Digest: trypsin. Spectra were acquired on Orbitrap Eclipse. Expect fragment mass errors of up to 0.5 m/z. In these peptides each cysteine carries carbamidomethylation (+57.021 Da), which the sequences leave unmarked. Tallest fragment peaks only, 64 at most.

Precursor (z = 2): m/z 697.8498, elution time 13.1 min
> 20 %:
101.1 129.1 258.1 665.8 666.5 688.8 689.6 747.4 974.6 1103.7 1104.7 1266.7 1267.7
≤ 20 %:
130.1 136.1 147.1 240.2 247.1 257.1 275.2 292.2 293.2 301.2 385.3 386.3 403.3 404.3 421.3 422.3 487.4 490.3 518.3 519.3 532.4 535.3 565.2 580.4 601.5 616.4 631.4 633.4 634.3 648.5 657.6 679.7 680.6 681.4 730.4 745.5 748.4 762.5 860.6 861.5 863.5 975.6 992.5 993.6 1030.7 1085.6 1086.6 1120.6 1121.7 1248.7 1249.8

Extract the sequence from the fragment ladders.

Precursor m/z 697.8498 at 2+ works out to 1393.685 Da neutral mass.

y series, C-terminal end first, starting from the mass of water plus a proton (19.018):
y1 147.1: +128.1 = K/Q
y? 532.4: +385.3 = residues not identified by this step
y? 633.4: +101.0 = T
y? 747.4: +114.0 = N
y? 860.6: +113.2 = L/I
y? 974.6: +114.0 = N
y? 1103.7: +129.1 = E
y? 1266.7: +163.0 = Y
Between the last y ion and the whole peptide (MH+): 128.0 = K/Q

Take a proton (1.007) as the start and read the b series from the N-terminus:
b2 292.2: +291.2 = perhaps C(+57.02) + M, or K/Q + Y (order unknown)
b3 421.3: +129.1 = E
b4 535.3: +114.0 = N
b5 648.5: +113.2 = L/I
b6 762.5: +114.0 = N
b7 863.5: +101.0 = T
b8 992.5: +129.0 = E
b9 1120.6: +128.1 = K/Q
Going from the last b ion to the whole peptide (MH+ minus water): 256.1 = perhaps K/Q + K/Q

Across the two ladders, b 1120.6 to the complement of y 147.1: 128.0 = K/Q

The match is KYENLNTEQQK (calculated mass 1393.684 Da). The masses do not tell L from I or K from Q, so that choice is not read from the ladders.

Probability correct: 0.99
Fragment annotation:
101.1 → a1
129.1 → y1-H2O
136.1 → imm(Y)
147.1 → y1
275.2 → b2-NH3 or y2
292.2 → b2
385.3 → y3-H2O
386.3 → y3-NH3
403.3 → y3 or b3-H2O
421.3 → b3
518.3 → b4-NH3
532.4 → y4
535.3 → b4
616.4 → y5-NH3
631.4 → b5-NH3
633.4 → y5
648.5 → b5
688.8 → precursor-H2O(2+)
730.4 → y6-NH3
745.5 → b6-NH3
747.4 → y6
748.4 → y6+i
762.5 → b6
860.6 → y7
861.5 → y7+i
863.5 → b7
974.6 → y8
992.5 → b8
993.6 → b8+i
1085.6 → y9-H2O
1086.6 → y9-NH3
1103.7 → y9
1104.7 → y9+i
1120.6 → b9
1266.7 → y10
1267.7 → y10+i